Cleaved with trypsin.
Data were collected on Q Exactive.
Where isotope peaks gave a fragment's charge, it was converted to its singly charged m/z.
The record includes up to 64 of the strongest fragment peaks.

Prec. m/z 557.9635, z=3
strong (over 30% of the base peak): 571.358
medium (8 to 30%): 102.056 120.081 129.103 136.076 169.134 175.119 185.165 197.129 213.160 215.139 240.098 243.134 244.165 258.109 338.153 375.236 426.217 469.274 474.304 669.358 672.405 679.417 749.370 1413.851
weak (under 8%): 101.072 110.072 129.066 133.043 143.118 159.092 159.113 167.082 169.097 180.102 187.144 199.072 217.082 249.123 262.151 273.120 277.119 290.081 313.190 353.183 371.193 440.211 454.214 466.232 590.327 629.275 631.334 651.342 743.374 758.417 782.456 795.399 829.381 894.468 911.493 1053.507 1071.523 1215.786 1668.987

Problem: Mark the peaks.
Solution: y(1) +R at 175.12; y(2) +S at 262.15; y(3) +L at 375.24; y(4) +V at 474.30; y(5) +P at 571.36; y(6) +T at 672.41; b(2) +VL at 213.16; b(6) at 743.37; y(7)-H2O at 782.46; y(8)-H2O at 911.49; y(9)-H2O at 1071.52; a(2) at 185.17; int. LEQ-H2O at 353.18; int. LEQ at 371.19; imm. Q at 101.07; imm. E at 102.06; imm. C(cam) at 133.04

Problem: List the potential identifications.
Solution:
  VLEQLC(+57.02)EQTPVLSR - confident, 99%

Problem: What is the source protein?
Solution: Large ribosomal subunit protein uL5 (Tb09.160.5580, Q38EI9), residues 43 to 56.